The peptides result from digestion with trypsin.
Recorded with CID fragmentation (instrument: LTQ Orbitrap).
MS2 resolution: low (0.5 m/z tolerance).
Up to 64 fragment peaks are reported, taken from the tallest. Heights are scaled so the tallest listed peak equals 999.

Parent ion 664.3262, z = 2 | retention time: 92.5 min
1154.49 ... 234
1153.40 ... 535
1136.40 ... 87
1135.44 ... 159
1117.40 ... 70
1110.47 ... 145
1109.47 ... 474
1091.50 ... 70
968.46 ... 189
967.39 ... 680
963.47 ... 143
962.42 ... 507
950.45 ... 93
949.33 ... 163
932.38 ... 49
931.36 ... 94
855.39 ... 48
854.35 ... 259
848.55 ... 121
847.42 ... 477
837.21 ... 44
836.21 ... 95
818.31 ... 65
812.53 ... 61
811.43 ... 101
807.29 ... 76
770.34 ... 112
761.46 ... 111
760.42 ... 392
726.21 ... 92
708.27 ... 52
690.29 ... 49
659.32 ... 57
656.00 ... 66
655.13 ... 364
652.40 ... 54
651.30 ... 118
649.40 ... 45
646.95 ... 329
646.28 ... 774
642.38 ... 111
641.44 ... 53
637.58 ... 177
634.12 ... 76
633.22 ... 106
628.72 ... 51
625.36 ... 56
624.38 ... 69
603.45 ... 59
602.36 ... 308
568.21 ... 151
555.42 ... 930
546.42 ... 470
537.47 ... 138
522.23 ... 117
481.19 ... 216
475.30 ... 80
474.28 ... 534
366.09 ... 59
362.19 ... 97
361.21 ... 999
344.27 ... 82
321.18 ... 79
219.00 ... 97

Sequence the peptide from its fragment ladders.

Neutral precursor mass: 1326.638 Da, from m/z 664.3262 at charge 2+.

We read the y series from the C-terminus, starting from water plus a proton (19.018):
y2 361.21: +342.19 = a gap (could be R + W, in either order)
y3 474.28: +113.07 = L/I
y4 602.36: +128.08 = K/Q
y5 659.32: +56.96 = G
y6 760.42: +101.10 = T
y7 847.42: +87.00 = S
y8 962.42: +115.00 = D
y9 1109.47: +147.05 = F
From the last y ion to the intact peptide (MH+): 218.18 = a gap (could be A + F, or A + M(+15.99), or C + D, or M + S, in either order)

b ladder, read from the N-terminal end, beginning with a proton (1.007):
b2 219.00: +217.99 = a gap (could be A + F, or A + M(+15.99), or C + D, or M + S, in either order)
b3 366.09: +147.09 = F
b4 481.19: +115.10 = D
b5 568.21: +87.02 = S
b7 726.21: +158.00 = a gap (could be A + S, or G + T, in either order)
b8 854.35: +128.14 = K/Q
b9 967.39: +113.04 = L/I
b10 1153.40: +186.01 = W
How far from the last b ion to MH+ minus water? 156.23 = R

Together the steps give <gap 217.99>FDSTG(K/Q)LWR, with each open stretch written as its mass. Read L as L or I.

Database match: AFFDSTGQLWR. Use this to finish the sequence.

AF accounts for the 217.99 gap (calc. 218.106).
Total: 1326.636 Da calculated, 1326.638 Da from the precursor.

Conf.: 99%
Explained peaks: 361.21 y(2) | 555.42 y(9) 2+ | 967.39 b(9) | 1153.40 b(10) | 474.28 y(3) | 962.42 y(8) | 847.42 y(7) | 1109.47 y(9) | 760.42 y(6) | 655.13 precursor-H2O 2+ | 602.36 y(4) | 854.35 b(8) | 1154.49 b(10) 13C | 481.19 b(4) | 968.46 b(9) 13C | 949.33 b(9)-H2O | 1135.44 b(10)-H2O | 568.21 b(5) | 1110.47 y(9) 13C | 963.47 y(8) 13C | 848.55 y(7) 13C | 651.30 b(6)-H2O | 761.46 y(6) 13C | 642.38 y(5)-NH3 | 362.19 y(2) 13C | 219.00 b(2) | 950.45 b(9)-H2O 13C | 726.21 b(7) | 1136.40 b(10)-H2O 13C | 475.30 y(3) 13C | 1091.50 y(9)-H2O | 603.45 y(4) 13C | 366.09 b(3) | 659.32 y(5) | 652.40 b(6)-H2O 13C | 708.27 b(7)-H2O | 628.72 y(10) 2+ | 855.39 b(8) 13C